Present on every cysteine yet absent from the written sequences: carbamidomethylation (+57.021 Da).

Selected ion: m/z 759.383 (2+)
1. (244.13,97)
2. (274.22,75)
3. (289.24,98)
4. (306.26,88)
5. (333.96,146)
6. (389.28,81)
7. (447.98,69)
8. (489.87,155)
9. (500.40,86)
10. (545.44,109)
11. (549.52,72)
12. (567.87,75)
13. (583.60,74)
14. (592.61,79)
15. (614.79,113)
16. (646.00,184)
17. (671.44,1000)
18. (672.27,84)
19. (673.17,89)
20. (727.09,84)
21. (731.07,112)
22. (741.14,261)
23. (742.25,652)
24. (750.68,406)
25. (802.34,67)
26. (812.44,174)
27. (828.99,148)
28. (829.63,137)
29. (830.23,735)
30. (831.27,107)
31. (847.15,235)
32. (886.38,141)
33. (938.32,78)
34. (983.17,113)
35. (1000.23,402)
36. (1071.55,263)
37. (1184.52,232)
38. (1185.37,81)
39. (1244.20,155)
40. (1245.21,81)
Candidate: WFLANGSAPGQDVR (confidence 0.99)
PTMs: none; Chemical formula: C68H100N20O20; Share of listed intensity explained: 66%; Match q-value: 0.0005
Matched peaks: 274.22 [y2], 389.28 [y3], 671.44 [y6], 742.25 [y7], 886.38 [y9], 1000.23 [y10], 1071.55 [y11], 1184.52 [y12], 592.61 [y12(2+)], 333.96 [b2], 847.15 [b8], 1244.20 [b12], 583.60 [y12-H2O(2+)], 830.23 [b8-NH3], 750.68 [precursor-H2O(2+)], 831.27 [b8-NH3+i], 1185.37 [y12+i], 1245.21 [b12+i]

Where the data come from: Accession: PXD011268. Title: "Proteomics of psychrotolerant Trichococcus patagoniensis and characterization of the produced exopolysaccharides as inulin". Organism of origin: Trichococcus patagoniensis. Conditions of this sample: strain: DSM 18806T; material: cells; treatment: growth at 30 °C; extract: French press lysate, in-gel tryptic digest; fraction: gel slice d. The proteins were cleaved with trypsin. Note that the data were acquired on LTQ Orbitrap with CID fragmentation. MS2 resolution: low (0.5 m/z tolerance).